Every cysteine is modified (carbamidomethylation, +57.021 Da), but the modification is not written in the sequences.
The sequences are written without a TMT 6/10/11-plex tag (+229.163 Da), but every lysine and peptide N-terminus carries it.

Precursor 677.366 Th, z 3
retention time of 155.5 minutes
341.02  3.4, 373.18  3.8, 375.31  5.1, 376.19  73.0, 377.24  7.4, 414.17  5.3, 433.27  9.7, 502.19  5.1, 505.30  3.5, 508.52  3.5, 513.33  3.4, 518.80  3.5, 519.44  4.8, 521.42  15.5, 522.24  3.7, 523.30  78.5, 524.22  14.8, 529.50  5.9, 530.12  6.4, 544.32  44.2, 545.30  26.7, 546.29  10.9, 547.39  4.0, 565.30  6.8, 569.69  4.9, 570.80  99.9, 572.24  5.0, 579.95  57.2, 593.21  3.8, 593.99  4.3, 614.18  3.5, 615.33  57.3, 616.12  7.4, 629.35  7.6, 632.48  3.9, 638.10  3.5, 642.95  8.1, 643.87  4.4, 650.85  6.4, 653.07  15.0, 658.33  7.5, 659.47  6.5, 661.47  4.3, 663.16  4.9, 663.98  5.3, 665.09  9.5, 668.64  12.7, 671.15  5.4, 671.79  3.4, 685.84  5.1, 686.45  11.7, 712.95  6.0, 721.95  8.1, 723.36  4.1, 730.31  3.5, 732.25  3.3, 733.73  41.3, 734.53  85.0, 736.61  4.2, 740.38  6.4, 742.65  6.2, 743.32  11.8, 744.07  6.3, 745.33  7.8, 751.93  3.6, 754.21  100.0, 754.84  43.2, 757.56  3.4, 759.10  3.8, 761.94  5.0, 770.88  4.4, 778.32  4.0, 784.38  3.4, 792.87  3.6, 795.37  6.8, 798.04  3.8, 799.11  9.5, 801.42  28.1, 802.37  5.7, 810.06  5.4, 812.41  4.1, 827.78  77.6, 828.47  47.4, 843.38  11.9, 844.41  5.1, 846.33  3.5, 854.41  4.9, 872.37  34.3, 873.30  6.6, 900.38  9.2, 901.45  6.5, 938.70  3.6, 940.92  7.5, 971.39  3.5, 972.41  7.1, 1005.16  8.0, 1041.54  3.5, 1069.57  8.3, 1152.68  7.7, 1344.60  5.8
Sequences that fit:
  GENVTIESVADYFK - 99%
Mods: only the fixed ones | Molecular formula: C86[13C]8H146N18[15N]2O29 | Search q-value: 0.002 | From protein: RNA-binding protein FUS (FUS, P35637) | Location: 293-306 | Taxon: Homo sapiens | Precursor neutral mass: 2029.076 Da | Peptide ends: one end was not made by the enzyme
Peak annotations: 376.19 = y1; 523.30 = y2; 686.45 = y3; 801.42 = y4; 971.39 = y6; 650.85 = y9++; 629.35 = b4; 730.31 = b5; 843.38 = b6; 972.41 = b7; 579.95 = b9++; 615.33 = b10++; 1344.60 = b11; 754.21 = b12++; 827.78 = b13++; 505.30 = y2-H2O; 784.38 = y4-NH3; 854.41 = y5-H2O; 799.11 = y12-H2O++; 570.80 = b9-H2O++; 502.19 = a3; 521.42 = b8-H2O++ or y7-NH3++; 872.37 = y5 or y13++; 377.24 = y1 isotope; 524.22 = y2 isotope; 802.37 = y4 isotope; 844.41 = b6 isotope

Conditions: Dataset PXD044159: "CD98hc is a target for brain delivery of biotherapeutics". Taxon: Homo sapiens. The digesting enzyme was trypsin. MS2 spectra: CID, acquired on Orbitrap Fusion. Low-resolution MS/MS; allow 0.5 m/z on fragment masses.